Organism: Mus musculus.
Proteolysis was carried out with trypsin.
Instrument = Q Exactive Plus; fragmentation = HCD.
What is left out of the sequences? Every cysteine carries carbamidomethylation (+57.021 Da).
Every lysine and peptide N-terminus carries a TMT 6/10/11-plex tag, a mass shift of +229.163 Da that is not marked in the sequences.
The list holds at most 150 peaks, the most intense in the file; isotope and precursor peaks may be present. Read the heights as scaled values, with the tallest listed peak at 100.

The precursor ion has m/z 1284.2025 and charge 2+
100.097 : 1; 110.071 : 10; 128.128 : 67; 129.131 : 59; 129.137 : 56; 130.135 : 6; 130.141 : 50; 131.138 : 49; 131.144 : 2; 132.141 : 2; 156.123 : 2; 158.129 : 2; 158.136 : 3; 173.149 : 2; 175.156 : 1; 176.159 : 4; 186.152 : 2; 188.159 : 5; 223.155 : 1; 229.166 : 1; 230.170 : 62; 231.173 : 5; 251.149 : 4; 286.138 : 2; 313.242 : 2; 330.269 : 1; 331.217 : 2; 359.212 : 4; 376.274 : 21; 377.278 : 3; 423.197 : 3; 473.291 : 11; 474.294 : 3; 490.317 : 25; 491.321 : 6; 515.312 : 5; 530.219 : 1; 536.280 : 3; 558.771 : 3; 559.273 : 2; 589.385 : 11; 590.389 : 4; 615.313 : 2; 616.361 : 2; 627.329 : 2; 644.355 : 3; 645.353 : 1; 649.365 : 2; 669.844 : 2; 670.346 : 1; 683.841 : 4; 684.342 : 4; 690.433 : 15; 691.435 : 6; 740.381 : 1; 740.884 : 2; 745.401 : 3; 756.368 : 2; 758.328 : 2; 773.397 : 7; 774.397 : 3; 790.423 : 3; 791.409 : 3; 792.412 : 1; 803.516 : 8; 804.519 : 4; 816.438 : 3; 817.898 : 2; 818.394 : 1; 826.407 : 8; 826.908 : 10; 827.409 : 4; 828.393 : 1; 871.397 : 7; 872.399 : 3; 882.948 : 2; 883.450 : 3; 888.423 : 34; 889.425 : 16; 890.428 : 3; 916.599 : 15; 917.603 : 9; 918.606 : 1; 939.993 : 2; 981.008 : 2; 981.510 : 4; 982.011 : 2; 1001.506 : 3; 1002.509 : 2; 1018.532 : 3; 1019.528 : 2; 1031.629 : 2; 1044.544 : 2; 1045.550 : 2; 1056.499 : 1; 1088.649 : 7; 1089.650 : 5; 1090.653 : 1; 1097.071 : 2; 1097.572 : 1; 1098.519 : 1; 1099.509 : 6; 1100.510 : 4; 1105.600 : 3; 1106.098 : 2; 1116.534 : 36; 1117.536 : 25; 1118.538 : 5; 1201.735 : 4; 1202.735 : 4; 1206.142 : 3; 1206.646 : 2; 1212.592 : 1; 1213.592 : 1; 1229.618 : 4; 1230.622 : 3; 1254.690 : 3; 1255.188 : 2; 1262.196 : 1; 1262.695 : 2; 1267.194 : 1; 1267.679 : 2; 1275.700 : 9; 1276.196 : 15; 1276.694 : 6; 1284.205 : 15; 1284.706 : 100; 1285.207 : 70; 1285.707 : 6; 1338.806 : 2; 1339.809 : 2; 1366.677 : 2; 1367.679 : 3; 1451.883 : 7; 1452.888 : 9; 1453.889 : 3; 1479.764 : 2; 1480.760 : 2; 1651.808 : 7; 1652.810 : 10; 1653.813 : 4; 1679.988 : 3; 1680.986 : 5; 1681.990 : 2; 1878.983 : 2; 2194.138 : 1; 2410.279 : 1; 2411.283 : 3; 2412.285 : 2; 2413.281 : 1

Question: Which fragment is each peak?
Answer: 110.071 is immonium H, 128.128 is tag reporter, 129.131 is tag reporter, 129.137 is tag reporter, 130.135 is tag reporter, 130.141 is tag reporter, 131.138 is tag reporter, 131.144 is tag reporter, 132.141 is tag reporter iso1, 223.155 is int LH-CO, 230.170 is intact tag, 231.173 is intact tag iso1, 251.149 is int LH, 286.138 is int LGD, 331.217 is a1, 359.212 is b1, 376.274 is y1, 377.278 is y1 iso1, 423.197 is int HLGD, 473.291 is y2-NH3, 474.294 is y2-NH3 iso1, 490.317 is y2, 491.321 is y2 iso1, 515.312 is b2, 530.219 is int REED, 589.385 is y3, 590.389 is y3 iso1, 616.361 is a3, 627.329 is b3-NH3, 644.355 is b3, 645.353 is b3 iso1, 683.841 is b9++, 684.342 is b9++ iso1, 690.433 is y4, 691.435 is y4 iso1, 740.381 is b10++, 740.884 is b10++ iso1, 745.401 is a4, 756.368 is b4-NH3, 773.397 is b4, 774.397 is b4 iso1, 803.516 is y5, 804.519 is y5 iso1, 817.898 is b12-NH3++, 818.394 is b12-NH3++ iso1, 826.407 is b12++, 826.908 is b12++ iso1, 827.409 is b12++ iso2, 871.397 is b5-NH3, 872.399 is b5-NH3 iso1, 882.948 is b13++, 883.450 is b13++ iso1, 888.423 is b5, 889.425 is b5 iso1, 890.428 is b5 iso2, 916.599 is y6, 917.603 is y6 iso1, 918.606 is y6 iso2, 981.008 is b15-H2O++, 981.510 is b15-NH3++, 982.011 is b15-NH3++ iso1, 1001.506 is b6, 1002.509 is b6 iso1, 1018.532 is y16-NH3++, 1031.629 is y7, 1088.649 is y8, 1089.650 is y8 iso1, 1090.653 is y8 iso2, 1098.519 is b7-H2O, 1099.509 is b7-NH3, 1100.510 is b7-NH3 iso1, 1116.534 is b7, 1117.536 is b7 iso1, 1118.538 is b7 iso2, 1201.735 is y9, 1202.735 is y9 iso1, 1212.592 is b8-NH3, 1213.592 is b8-NH3 iso1, 1229.618 is b8, 1230.622 is b8 iso1, 1275.700 is precursor-NH3++, 1276.196 is precursor-NH3++ iso1, 1276.694 is precursor-NH3++ iso2, 1284.205 is precursor++, 1366.677 is b9, 1367.679 is b9 iso1, 1451.883 is y11, 1452.888 is y11 iso1, 1453.889 is y11 iso2, 1479.764 is b10, 1480.760 is b10 iso1, 1651.808 is b12, 1652.810 is b12 iso1, 1653.813 is b12 iso2, 1679.988 is y13, 1680.986 is y13 iso1, 1681.990 is y13 iso2

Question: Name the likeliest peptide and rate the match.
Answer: EREEDIDLHLGDILTVNK
P(correct): 99%

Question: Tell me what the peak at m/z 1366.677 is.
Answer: m/z 1366.677 corresponds to b9, i.e. the first 9 residues (EREEDIDLH), charge 1+.

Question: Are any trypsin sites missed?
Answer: 1, C-terminal to R2.